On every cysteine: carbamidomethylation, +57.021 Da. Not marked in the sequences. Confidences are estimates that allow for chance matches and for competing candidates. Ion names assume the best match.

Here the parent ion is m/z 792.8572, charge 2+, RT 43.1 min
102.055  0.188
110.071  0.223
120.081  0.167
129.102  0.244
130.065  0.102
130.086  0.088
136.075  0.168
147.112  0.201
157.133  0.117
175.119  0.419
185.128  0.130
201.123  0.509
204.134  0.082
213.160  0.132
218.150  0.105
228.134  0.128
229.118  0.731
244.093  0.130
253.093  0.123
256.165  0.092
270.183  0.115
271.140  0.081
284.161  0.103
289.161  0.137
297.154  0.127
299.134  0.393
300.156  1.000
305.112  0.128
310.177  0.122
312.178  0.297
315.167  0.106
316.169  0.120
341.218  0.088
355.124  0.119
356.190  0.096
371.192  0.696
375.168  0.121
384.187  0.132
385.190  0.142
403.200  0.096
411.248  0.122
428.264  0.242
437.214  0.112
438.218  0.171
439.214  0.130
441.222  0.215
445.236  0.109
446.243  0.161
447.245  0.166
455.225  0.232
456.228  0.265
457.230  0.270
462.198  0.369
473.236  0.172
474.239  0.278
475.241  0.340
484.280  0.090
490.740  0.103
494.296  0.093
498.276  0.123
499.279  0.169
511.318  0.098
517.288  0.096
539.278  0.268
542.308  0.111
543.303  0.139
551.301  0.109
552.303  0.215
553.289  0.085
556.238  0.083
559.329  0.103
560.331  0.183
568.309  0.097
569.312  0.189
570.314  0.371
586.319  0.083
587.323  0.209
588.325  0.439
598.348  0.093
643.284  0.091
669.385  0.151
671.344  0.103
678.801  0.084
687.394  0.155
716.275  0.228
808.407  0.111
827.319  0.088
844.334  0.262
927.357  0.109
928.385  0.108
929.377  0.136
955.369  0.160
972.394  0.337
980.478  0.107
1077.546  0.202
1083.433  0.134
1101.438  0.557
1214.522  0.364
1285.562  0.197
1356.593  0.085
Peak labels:
m/z 175.119: y1 +R
m/z 312.178: y2 +H
m/z 441.222: y3 +E
m/z 716.275: y5 +CD
m/z 844.334: y6 +Q
m/z 972.394: y7 +Q
m/z 1101.438: y8 +E
m/z 1214.522: y9 +L
m/z 1285.562: y10 +A
m/z 643.284: y10++
m/z 1356.593: y11 +A
m/z 678.801: y11++
m/z 229.118: b2 +DL
m/z 300.156: b3 +A
m/z 371.192: b4 +A
m/z 484.280: b5 +L
m/z 955.369: y7-NH3
m/z 1083.433: y8-H2O
m/z 201.123: a2
m/z 256.165: int(LAA)
m/z 102.055: E immonium
m/z 110.071: H immonium
ID: DLAALEQQCDEHR
ID confidence: confident
Monoisotopic mass: 1583.6998 Da | Matched intensity: 37% | Bond coverage: 10 of 12 | From protein: Glucocorticoid modulatory element-binding protein 2 (GMEB2, Q9UKD1) | Species: Homo sapiens | Neutral mass: 1583.700 Da | Order not shown by the fragments: D1-L2, C9-D10

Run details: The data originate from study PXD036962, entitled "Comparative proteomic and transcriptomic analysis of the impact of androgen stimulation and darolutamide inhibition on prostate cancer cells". Biological source: Homo sapiens. Sample conditions: strain: VCaP; material: prostate cancer cell line. The sample was digested using trypsin. The measurements used Q Exactive Plus as the mass spectrometer and HCD for fragmentation.